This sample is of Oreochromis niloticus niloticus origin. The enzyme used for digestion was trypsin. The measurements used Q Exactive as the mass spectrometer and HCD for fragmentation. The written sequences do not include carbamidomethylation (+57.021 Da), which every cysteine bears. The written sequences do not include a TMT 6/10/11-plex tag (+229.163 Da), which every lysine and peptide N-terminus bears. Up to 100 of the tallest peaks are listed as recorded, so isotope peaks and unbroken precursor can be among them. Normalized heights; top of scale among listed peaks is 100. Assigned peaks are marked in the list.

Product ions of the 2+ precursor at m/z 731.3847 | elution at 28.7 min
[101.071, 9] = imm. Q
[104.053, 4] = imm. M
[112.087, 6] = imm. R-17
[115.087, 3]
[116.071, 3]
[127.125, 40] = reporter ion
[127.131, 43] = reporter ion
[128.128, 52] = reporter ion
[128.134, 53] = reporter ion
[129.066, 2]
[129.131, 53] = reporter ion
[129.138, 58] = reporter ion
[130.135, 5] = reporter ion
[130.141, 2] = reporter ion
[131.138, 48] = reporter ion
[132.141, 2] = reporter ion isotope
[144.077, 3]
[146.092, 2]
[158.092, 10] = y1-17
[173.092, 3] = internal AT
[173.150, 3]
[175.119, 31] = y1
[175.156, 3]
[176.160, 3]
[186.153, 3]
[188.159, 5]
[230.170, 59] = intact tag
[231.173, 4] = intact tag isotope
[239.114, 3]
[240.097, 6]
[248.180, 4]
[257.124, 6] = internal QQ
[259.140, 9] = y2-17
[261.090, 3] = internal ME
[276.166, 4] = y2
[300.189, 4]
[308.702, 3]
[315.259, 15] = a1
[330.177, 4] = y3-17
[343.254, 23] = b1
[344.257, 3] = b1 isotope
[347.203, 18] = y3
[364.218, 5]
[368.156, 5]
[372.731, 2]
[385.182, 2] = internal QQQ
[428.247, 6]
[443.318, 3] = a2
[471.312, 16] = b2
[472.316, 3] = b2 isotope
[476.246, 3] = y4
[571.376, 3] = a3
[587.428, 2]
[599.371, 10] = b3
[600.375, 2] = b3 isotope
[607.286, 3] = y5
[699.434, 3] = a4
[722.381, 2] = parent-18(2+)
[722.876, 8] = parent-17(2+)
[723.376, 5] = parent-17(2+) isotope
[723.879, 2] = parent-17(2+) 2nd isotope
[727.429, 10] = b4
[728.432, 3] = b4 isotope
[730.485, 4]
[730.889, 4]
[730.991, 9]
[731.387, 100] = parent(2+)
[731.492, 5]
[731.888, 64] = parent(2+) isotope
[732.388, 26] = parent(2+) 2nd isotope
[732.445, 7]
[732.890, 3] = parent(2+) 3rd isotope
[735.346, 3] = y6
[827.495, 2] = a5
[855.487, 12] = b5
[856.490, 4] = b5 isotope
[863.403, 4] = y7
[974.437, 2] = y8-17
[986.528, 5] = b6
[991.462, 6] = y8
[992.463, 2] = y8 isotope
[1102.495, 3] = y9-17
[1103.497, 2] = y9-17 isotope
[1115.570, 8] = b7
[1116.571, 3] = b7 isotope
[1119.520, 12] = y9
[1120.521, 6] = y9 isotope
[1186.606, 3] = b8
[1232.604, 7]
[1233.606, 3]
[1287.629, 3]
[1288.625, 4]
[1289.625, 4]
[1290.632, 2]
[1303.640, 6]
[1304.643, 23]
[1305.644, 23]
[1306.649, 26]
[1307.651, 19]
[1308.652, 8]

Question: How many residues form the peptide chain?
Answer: 10 residues in total.

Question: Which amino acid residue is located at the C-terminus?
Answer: Residue: arginine (R).

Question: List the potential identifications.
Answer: LQQQQMEATR [0.99]

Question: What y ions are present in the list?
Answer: y1, y2, y3, y4, y5, y6, y7, y8 and y9.

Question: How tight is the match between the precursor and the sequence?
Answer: The expected m/z is 731.3877, making the error -4.1 ppm.